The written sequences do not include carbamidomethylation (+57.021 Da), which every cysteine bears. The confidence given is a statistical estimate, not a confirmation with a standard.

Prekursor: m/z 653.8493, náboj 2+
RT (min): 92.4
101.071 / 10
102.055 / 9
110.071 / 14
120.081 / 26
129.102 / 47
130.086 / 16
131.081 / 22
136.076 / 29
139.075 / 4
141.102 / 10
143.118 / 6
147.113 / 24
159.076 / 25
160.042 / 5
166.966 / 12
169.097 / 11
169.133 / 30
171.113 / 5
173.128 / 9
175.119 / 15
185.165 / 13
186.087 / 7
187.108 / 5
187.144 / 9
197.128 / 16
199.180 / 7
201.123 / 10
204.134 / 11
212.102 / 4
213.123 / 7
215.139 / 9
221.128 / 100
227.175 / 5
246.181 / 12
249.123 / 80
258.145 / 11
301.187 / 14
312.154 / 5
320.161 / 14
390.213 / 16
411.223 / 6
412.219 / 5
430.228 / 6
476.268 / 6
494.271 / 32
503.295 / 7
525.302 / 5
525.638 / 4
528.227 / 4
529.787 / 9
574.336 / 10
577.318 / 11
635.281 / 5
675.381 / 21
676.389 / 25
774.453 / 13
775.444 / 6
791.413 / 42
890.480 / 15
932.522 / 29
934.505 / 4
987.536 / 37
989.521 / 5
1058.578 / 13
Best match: TFAPVN[Deamidated]VTTEVK, 0.99
Modified residues: deamidation on N6
Calculated mass: 1305.6816 Da
Mass error: +1.8 ppm
Matched intensity: 61%
Bonds covered: 9 of 11
Neutral mass: 1305.684 Da
Stretches of unproven order: T1-F2, T9-E10
Labelled peaks: imm E = 102.055, imm F = 120.081, y1-H2O = 129.102, y1-NH3 = 130.086, int(AP-CO) = 141.102, y1 = 147.113, int(AP) = 169.097, int(PV-CO) = 169.133, int(VT-CO) = 173.128, int(PV) = 197.128, int(VT) = 201.123, a2 = 221.128, y2 = 246.181, b2 = 249.123, int(PVN[Deamidated]) = 312.154, b3 = 320.161, int(PVN[Deamidated]V) = 411.223, y4 = 476.268, y9^2 = 494.271, y10^2 = 529.787, y5 = 577.318, y6 = 676.389, y7 = 791.413, y8 = 890.480, y9 = 987.536, y10 = 1058.578

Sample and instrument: Origin (species): Homo sapiens. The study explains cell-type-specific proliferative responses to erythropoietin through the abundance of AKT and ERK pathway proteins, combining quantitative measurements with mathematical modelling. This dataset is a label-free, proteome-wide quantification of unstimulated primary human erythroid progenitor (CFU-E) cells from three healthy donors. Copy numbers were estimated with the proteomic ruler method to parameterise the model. These are HCD spectra.